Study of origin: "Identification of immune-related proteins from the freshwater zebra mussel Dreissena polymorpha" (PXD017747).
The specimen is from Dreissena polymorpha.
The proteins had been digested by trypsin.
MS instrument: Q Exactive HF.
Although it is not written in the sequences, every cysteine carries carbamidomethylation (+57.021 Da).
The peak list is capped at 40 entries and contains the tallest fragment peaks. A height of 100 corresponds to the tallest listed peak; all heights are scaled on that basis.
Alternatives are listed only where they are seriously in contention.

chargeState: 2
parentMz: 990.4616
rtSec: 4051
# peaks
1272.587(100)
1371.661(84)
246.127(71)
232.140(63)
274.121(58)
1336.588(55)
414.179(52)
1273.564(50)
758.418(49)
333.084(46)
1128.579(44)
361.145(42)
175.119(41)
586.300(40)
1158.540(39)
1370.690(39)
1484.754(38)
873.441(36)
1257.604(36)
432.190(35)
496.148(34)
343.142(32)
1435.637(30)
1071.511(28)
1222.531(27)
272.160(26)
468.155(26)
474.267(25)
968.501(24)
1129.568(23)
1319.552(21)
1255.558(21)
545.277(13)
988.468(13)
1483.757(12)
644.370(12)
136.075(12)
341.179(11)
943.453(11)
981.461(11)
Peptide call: CLSALVNSM[Oxidation]DDNGLLEGR (secure, 99%)
Mods: oxidation on M9 | Molecular formula: C79H134N24O31S2 | Calculated mass: 1978.9088 Da | Precursor mass error: -0.1 ppm | Protein: Transglutaminase-like domain-containing protein (DPMN_180250, A0A9D4EDV7) | Species: Dreissena polymorpha | Observed mass: 1978.909 Da | Order taken from the database: C1-L2, S3-A4, N7-M9, G13-L14, L15-E16
Peak annotations:
mz,ion
1272.587,y12-CH4SO+
246.127,a2+
232.140,y2+
274.121,b2+
1336.588,y12+
414.179,b4-H2O+
758.418,y7+
175.119,y1+
1158.540,y11-CH4SO+
873.441,y8+
432.190,b4+
343.142,b3-H2O+
1435.637,y13+
1071.511,y10-CH4SO+
272.160,internal LSA
474.267,y4+
1319.552,y12-NH3+
545.277,b5+
988.468,y9+
644.370,y6+
981.461,prec-H2O++